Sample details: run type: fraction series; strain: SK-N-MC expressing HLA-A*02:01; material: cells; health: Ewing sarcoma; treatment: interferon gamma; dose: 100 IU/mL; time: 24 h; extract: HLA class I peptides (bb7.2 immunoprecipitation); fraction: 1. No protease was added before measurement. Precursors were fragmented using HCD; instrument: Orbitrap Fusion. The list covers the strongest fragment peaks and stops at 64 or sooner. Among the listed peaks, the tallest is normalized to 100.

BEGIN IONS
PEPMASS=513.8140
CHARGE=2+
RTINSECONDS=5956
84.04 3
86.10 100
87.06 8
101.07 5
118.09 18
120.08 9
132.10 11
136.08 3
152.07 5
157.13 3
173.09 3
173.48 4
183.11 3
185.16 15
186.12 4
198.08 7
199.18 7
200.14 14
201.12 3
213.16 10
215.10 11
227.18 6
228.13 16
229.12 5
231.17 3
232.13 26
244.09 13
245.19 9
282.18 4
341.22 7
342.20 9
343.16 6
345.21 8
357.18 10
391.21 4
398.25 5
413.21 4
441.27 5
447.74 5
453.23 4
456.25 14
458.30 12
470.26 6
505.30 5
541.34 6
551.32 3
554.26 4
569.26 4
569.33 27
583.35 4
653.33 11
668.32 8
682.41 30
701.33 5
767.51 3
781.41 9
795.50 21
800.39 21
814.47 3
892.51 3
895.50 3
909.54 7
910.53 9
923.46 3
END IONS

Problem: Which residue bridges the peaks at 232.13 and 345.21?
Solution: Subtraction gives 113.08, which matches the residue mass of leucine or isoleucine (L/I) (113.08).

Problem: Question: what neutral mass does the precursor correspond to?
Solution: 1025.613 Da; that is (m/z − 1.00728) times 2.

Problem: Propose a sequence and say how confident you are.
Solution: LVQDILLNV
Probability correct: 0.99
Alternative assignments: none close

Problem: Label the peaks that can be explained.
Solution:
84.04 imm Q-NH3
86.10 imm L/I
87.06 imm N
101.07 imm Q
118.09 y1
185.16 a2
199.18 internal IL-CO
200.14 internal VQ-CO
201.12 internal DI-CO
213.16 b2
215.10 y2-NH3
227.18 internal IL
228.13 internal VQ
229.12 internal DI
232.13 y2
244.09 internal QD
341.22 b3
342.20 internal DIL
343.16 internal VQD
345.21 y3
357.18 internal QDI
441.27 y4-NH3
456.25 b4
458.30 y4
470.26 internal QDIL
505.30 p-NH3^2
541.34 a5
551.32 b5-H2O
569.33 b5
682.41 b6
767.51 a7
795.50 b7
814.47 y7
892.51 b8-NH3
909.54 b8